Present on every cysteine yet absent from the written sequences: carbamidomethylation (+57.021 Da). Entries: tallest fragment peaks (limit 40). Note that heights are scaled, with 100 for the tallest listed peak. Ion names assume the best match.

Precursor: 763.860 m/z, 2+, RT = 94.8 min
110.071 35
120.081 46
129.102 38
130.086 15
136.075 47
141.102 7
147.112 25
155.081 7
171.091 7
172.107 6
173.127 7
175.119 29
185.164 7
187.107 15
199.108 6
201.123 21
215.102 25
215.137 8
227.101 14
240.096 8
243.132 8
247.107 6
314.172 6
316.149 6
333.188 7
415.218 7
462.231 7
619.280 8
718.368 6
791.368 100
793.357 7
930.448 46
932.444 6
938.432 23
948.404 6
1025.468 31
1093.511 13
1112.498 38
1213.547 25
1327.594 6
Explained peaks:
* 175.119 = y1 +R
* 333.188 = y3 +TG
* 462.231 = y4 +E
* 791.368 = y7 +PMT
* 938.432 = y8 +F
* 1025.468 = y9 +S
* 1112.498 = y10 +S
* 1213.547 = y11 +T
* 215.102 = b2 +VD
* 314.172 = b3 +V
* 415.218 = b4 +T
* 187.107 = a2
* 173.127 = internal-VT-CO
* 201.123 = internal-VT
* 316.149 = internal-DVT
* 120.081 = imm F
Top candidate: VDVTSSFPMTETGR [0.99]
Theoretical neutral mass: 1525.7083 Da
Bonds covered: 9 of 13
Protein match: Leucine-rich repeats and calponin homology (CH) domain containing 3 (Lrch3, B2RXP1)
Protein's organism: Mus musculus

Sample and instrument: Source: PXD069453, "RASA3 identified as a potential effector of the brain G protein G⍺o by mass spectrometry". Taxon: Mus musculus. Sample conditions: material: whole brain lysate immunoprecipitate; treatment: anti-Gαo IP, GTPγS; dose: 100 µM nucleotide; extract: gel plug in-gel tryptic digest. Proteins were subjected to digestion with trypsin. Recorded on Q Exactive Plus.